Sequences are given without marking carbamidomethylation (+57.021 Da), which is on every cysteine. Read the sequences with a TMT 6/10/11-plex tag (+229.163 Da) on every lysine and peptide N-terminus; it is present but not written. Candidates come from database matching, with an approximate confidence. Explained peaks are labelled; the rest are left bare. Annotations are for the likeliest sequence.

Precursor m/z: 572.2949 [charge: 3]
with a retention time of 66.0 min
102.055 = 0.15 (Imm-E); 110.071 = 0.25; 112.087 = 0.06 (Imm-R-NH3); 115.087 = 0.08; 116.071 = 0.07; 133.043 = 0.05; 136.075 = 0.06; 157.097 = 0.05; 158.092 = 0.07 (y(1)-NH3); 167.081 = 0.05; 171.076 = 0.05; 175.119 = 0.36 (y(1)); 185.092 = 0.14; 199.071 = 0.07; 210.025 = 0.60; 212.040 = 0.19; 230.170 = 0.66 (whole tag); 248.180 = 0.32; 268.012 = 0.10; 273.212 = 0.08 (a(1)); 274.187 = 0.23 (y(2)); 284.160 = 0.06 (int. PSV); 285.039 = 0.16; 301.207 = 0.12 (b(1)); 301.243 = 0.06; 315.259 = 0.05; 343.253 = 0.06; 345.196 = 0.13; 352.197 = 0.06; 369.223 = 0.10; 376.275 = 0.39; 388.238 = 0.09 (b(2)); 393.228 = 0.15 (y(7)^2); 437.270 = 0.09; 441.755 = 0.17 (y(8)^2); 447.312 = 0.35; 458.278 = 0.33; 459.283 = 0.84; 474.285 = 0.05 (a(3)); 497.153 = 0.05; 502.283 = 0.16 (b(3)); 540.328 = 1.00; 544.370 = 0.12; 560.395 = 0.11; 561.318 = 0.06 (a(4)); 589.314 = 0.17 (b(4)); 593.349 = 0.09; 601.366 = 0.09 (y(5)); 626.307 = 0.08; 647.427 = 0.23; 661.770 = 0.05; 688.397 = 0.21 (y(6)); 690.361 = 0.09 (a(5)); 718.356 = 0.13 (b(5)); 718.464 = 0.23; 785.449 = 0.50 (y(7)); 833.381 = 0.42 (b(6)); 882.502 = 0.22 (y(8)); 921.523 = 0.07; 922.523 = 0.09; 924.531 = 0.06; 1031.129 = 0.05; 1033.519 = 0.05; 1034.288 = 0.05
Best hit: ASNSEDPPSVVEVR
Confidence in the match: 99%
Elemental formula: C69[13C]4H120N19[15N]O27
Theoretical neutral mass: 1713.8736 Da
Mass error: -6.3 ppm
Intensity explained: 38%
Backbone bonds with an ion: 11 of 13
Source protein: Dipeptidyl peptidase 2 (Dpp7, Q9ET22)
Protein positions: 459-472
Organism: Mus musculus
Observed mass: 1713.863 Da

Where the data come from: Organism: Mus musculus. Conditions of this sample: material: primary lung fibroblasts; tmt channels: control, hypoosmotic, hyperosmotic, low temperature, high temperature (duplicates) mixed in one run. The protein sample was treated with trypsin for digestion. Instrument = Q Exactive; fragmentation = HCD.